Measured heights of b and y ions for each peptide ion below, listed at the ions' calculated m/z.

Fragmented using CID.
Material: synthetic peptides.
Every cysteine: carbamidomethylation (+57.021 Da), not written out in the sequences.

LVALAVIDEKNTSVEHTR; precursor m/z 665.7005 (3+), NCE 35
mz[207.116]=1 [y3++]|mz[213.160]=6 [b2+]|mz[276.167]=3 [y2+]
mz[284.197]=7 [b3+]|mz[321.172]=1 [y5++]|mz[364.688]=3 [y6++]
mz[397.281]=4 [b4+]|mz[413.226]=3 [y3+]|mz[415.212]=1 [y7++]
mz[468.318]=6 [b5+]|mz[472.233]=3 [y8++]|mz[536.281]=8 [y9++]
mz[542.268]=7 [y4+]|mz[567.386]=8 [b6+]|mz[583.843]=2 [b11++]
mz[600.802]=10 [y10++]|mz[634.366]=10 [b12++]|mz[641.337]=5 [y5+]
mz[658.315]=6 [y11++]|mz[680.471]=3 [b7+]|mz[714.857]=28 [y12++]
mz[727.417]=1 [b14++]|mz[728.369]=4 [y6+]|mz[764.392]=31 [y13++]
mz[791.938]=5 [b15++]|mz[795.497]=3 [b8+]|mz[799.910]=45 [y14++]
mz[829.416]=3 [y7+]|mz[856.452]=20 [y15++]|mz[891.971]=100 [y16++]
mz[910.991]=3 [b17++]|mz[924.540]=2 [b9+]|mz[941.505]=3 [y17++]
mz[943.459]=3 [y8+]|mz[1052.635]=1 [b10+]|mz[1071.554]=1 [y9+]
mz[1166.678]=1 [b11+]|mz[1200.597]=1 [y10+]|mz[1267.726]=1 [b12+]
mz[1315.624]=1 [y11+]|mz[1354.758]=1 [b13+]|mz[1428.708]=1 [y12+]
mz[1453.826]=1 [b14+]|mz[1582.869]=1 [b15+]

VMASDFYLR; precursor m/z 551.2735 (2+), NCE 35
mz[175.119]=1 [y1+]|mz[231.116]=37 [b2+]|mz[288.203]=4 [y2+]
mz[299.671]=1 [y4++]|mz[302.153]=10 [b3+]|mz[357.184]=1 [y5++]
mz[389.185]=3 [b4+]|mz[400.701]=1 [y6++]|mz[451.266]=10 [y3+]
mz[504.212]=7 [b5+]|mz[598.335]=13 [y4+]|mz[651.281]=4 [b6+]
mz[713.362]=17 [y5+]|mz[800.394]=41 [y6+]|mz[814.344]=3 [b7+]
mz[871.431]=100 [y7+]|mz[927.428]=4 [b8+]|mz[1002.471]=10 [y8+]

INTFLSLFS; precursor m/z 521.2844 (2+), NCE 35
mz[228.134]=6 [b2+]|mz[253.118]=21 [y2+]|mz[366.202]=11 [y3+]
mz[453.234]=100 [y4+]|mz[476.250]=22 [b4+]|mz[566.318]=2 [y5+]
mz[589.334]=25 [b5+]|mz[676.366]=5 [b6+]|mz[789.451]=14 [b7+]
mz[814.435]=9 [y7+]|mz[928.477]=3 [y8+]|mz[936.519]=12 [b8+]

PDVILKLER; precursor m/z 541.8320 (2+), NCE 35
mz[175.119]=8 [y1+]|mz[213.087]=26 [b2+]|mz[273.174]=1 [y4++]
mz[304.162]=6 [y2+]|mz[312.155]=34 [b3+]|mz[329.716]=4 [y5++]
mz[333.713]=1 [b6++]|mz[386.258]=3 [y6++]|mz[417.246]=31 [y3+]
mz[425.239]=19 [b4+]|mz[435.792]=100 [y7++]|mz[454.776]=1 [b8++]
mz[493.306]=19 [y8++]|mz[545.341]=3 [y4+]|mz[658.425]=62 [y5+]
mz[666.419]=6 [b6+]|mz[771.509]=38 [y6+]|mz[779.503]=5 [b7+]
mz[870.577]=17 [y7+]|mz[908.545]=9 [b8+]|mz[985.604]=7 [y8+]

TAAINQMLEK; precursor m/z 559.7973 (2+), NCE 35
mz[173.092]=18 [b2+]|mz[244.129]=28 [b3+]|mz[276.155]=10 [y2+]
mz[357.213]=20 [b4+]|mz[381.694]=2 [y6++]|mz[389.239]=12 [y3+]
mz[438.236]=2 [y7++]|mz[471.256]=7 [b5+]|mz[473.755]=36 [y8++]
mz[509.273]=12 [y9++]|mz[520.280]=16 [y4+]|mz[599.315]=5 [b6+]
mz[648.339]=13 [y5+]|mz[730.355]=7 [b7+]|mz[762.381]=100 [y6+]
mz[843.439]=7 [b8+]|mz[875.466]=43 [y7+]|mz[946.503]=90 [y8+]
mz[972.482]=10 [b9+]|mz[1017.540]=1 [y9+]

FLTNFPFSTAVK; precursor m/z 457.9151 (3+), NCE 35
mz[147.113]=5 [y1+]|mz[159.113]=1 [y3++]|mz[246.181]=4 [y2+]
mz[253.153]=3 [y5++]|mz[261.160]=12 [b2+]|mz[317.218]=1 [y3+]
mz[362.207]=6 [b3+]|mz[375.213]=58 [y7++]|mz[418.266]=7 [y4+]
mz[448.747]=100 [y8++]|mz[476.250]=21 [b4+]|mz[505.298]=14 [y5+]
mz[556.293]=14 [y10++]|mz[612.835]=4 [y11++]|mz[623.319]=45 [b5+]
mz[652.366]=13 [y6+]|mz[720.372]=6 [b6+]|mz[749.419]=10 [y7+]
mz[867.440]=1 [b7+]|mz[896.488]=1 [y8+]

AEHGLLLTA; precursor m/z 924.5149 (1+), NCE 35
mz[304.187]=1 [y3+]|mz[338.146]=1 [b3+]|mz[395.167]=3 [b4+]
mz[508.251]=16 [b5+]|mz[530.355]=1 [y5+]|mz[587.376]=1 [y6+]
mz[621.336]=46 [b6+]|mz[724.435]=17 [y7+]|mz[734.420]=100 [b7+]
mz[835.467]=59 [b8+]|mz[853.478]=2 [y8+]

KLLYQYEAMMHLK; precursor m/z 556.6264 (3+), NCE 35
mz[178.139]=1 [b3++]|mz[199.132]=3 [y3++]|mz[242.186]=7 [b2+]
mz[260.197]=21 [y2+]|mz[330.172]=11 [y5++]|mz[355.270]=14 [b3+]
mz[365.691]=25 [y6++]|mz[397.256]=22 [y3+]|mz[405.231]=10 [b6++]
mz[430.212]=9 [y7++]|mz[469.753]=12 [b7++]|mz[505.271]=8 [b8++]
mz[511.744]=24 [y8++]|mz[518.334]=27 [b4+]|mz[528.296]=100 [y4+]
mz[570.792]=3 [b9++]|mz[575.773]=3 [y9++]|mz[636.312]=4 [b10++]
mz[646.392]=40 [b5+]|mz[657.305]=26 [y10++]|mz[659.337]=49 [y5+]
mz[704.841]=26 [b11++]|mz[713.846]=53 [y11++]|mz[730.374]=100 [y6+]
mz[761.383]=26 [b12++]|mz[770.389]=96 [y12++]|mz[809.456]=26 [b6+]
mz[859.416]=34 [y7+]|mz[938.498]=18 [b7+]|mz[1009.535]=14 [b8+]
mz[1022.480]=14 [y8+]|mz[1140.576]=4 [b9+]|mz[1150.538]=1 [y9+]
mz[1271.616]=1 [b10+]|mz[1313.602]=1 [y10+]

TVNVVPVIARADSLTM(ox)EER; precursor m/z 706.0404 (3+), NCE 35
mz[201.123]=1 [b2+]|mz[217.106]=1 [y3++]|mz[304.162]=1 [y2+]
mz[315.166]=5 [b3+]|mz[341.147]=1 [y5++]|mz[414.235]=7 [b4+]
mz[433.204]=1 [y3+]|mz[441.205]=1 [y7++]|mz[498.719]=1 [y8++]
mz[513.303]=9 [b5+]|mz[525.327]=1 [b10++]|mz[534.237]=1 [y9++]
mz[580.240]=1 [y4+]|mz[610.356]=2 [b6+]|mz[612.288]=2 [y10++]
mz[618.359]=3 [b12++]|mz[647.806]=3 [y11++]|mz[661.875]=6 [b13++]
mz[709.424]=1 [b7+]|mz[718.417]=1 [b14++]|mz[753.883]=1 [y13++]
mz[794.371]=1 [y6+]|mz[802.409]=100 [y14++]|mz[822.508]=2 [b8+]
mz[842.459]=1 [b16++]|mz[851.943]=54 [y15++]|mz[881.403]=3 [y7+]
mz[893.545]=1 [b9+]|mz[901.477]=18 [y16++]|mz[906.980]=1 [b17++]
mz[996.430]=1 [y8+]|mz[1008.033]=1 [y18++]|mz[1049.647]=1 [b10+]
mz[1067.467]=1 [y9+]|mz[1120.684]=1 [b11+]|mz[1223.568]=1 [y10+]
mz[1235.711]=1 [b12+]|mz[1322.743]=1 [b13+]

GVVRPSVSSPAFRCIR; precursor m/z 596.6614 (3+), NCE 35
mz[175.119]=3 [y1+]|mz[224.620]=1 [y3++]|mz[255.163]=1 [b5++]
mz[256.166]=3 [b3+]|mz[288.203]=3 [y2+]|mz[302.671]=1 [y4++]
mz[348.214]=1 [b7++]|mz[376.205]=2 [y5++]|mz[411.724]=1 [y6++]
mz[412.267]=10 [b4+]|mz[435.246]=3 [b9++]|mz[448.234]=7 [y3+]
mz[460.250]=11 [y7++]|mz[483.772]=8 [b10++]|mz[503.766]=4 [y8++]
mz[509.319]=2 [b5+]|mz[519.291]=4 [b11++]|mz[547.282]=9 [y9++]
mz[596.352]=1 [b6+]|mz[604.335]=2 [y4+]|mz[640.332]=7 [y11++]
mz[670.875]=9 [b13++]|mz[688.859]=100 [y12++]|mz[695.420]=9 [b7+]
mz[750.891]=18 [b14++]|mz[751.403]=18 [y5+]|mz[766.909]=3 [y13++]
mz[782.452]=10 [b8+]|mz[816.444]=16 [y14++]|mz[822.440]=5 [y6+]
mz[869.484]=14 [b9+]|mz[919.493]=3 [y7+]|mz[966.537]=1 [b10+]
mz[1006.525]=1 [y8+]|mz[1037.574]=3 [b11+]|mz[1093.557]=1 [y9+]
mz[1184.642]=1 [b12+]|mz[1192.625]=1 [y10+]|mz[1279.658]=1 [y11+]
mz[1340.743]=1 [b13+]|mz[1376.710]=1 [y12+]

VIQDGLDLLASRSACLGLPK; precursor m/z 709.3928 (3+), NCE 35
mz[213.160]=4 [b2+]|mz[244.166]=1 [y2+]|mz[264.181]=1 [y5++]
mz[341.218]=3 [b3+]|mz[344.197]=1 [y6++]|mz[357.250]=1 [y3+]
mz[414.271]=1 [y4+]|mz[423.231]=1 [y8++]|mz[456.245]=2 [b4+]
mz[501.282]=2 [y9++]|mz[513.267]=1 [b5+]|mz[527.355]=1 [y5+]
mz[544.798]=2 [y10++]|mz[580.316]=6 [y11++]|mz[626.351]=2 [b6+]
mz[636.858]=4 [y12++]|mz[641.362]=3 [b12++]|mz[687.386]=3 [y6+]
mz[693.400]=6 [y13++]|mz[720.396]=1 [b14++]|mz[741.378]=1 [b7+]
mz[750.914]=8 [y14++]|mz[758.423]=1 [y7+]|mz[800.412]=1 [b15++]
mz[807.456]=2 [y15++]|mz[835.967]=15 [y16++]|mz[845.455]=3 [y8+]
mz[854.462]=1 [b8+]|mz[856.954]=1 [b16++]|mz[885.464]=3 [b17++]
mz[893.480]=32 [y17++]|mz[942.006]=5 [b18++]|mz[957.509]=100 [y18++]
mz[967.546]=1 [b9+]|mz[990.533]=1 [b19++]|mz[1001.556]=1 [y9+]
mz[1038.583]=1 [b10+]|mz[1088.588]=1 [y10+]|mz[1125.615]=1 [b11+]
mz[1159.625]=1 [y11+]|mz[1272.709]=1 [y12+]